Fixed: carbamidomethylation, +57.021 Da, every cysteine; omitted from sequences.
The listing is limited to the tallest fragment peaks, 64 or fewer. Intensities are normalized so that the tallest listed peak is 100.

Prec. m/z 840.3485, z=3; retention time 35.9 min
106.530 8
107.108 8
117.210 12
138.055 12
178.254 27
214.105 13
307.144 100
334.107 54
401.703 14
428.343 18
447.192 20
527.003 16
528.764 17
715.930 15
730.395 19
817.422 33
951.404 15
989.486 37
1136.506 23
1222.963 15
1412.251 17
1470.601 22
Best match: DAM[Oxidation]ICAGASGVSSCM[Oxidation]GDSGGPLVCK
Est. probability: 90%
Other candidates: none
Monoisotopic mass: 2518.0267 Da; Share of listed intensity explained: 60%; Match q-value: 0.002; Observed mass: 2518.024 Da
Annotation: 307.144 -> y2, 334.107 -> b3, 989.486 -> y10, 817.422 -> y8, 1136.506 -> y11, 1470.601 -> y14, 447.192 -> b4, 730.395 -> y7

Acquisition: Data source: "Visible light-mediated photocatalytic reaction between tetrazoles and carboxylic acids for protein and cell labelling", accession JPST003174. The study develops a visible light-driven photocatalytic conversion of tetrazoles into nitrile imines that react with carboxylic acids in water, used to label carboxylic acid residues in proteins. Purified model proteins (bovine serum albumin, aldolase, chymotrypsinogen, glutathione S-transferase) and a control versus probe-treated sample were analysed by mass spectrometry to identify labelled sites. The protease here was trypsin. Fragmentation: HCD.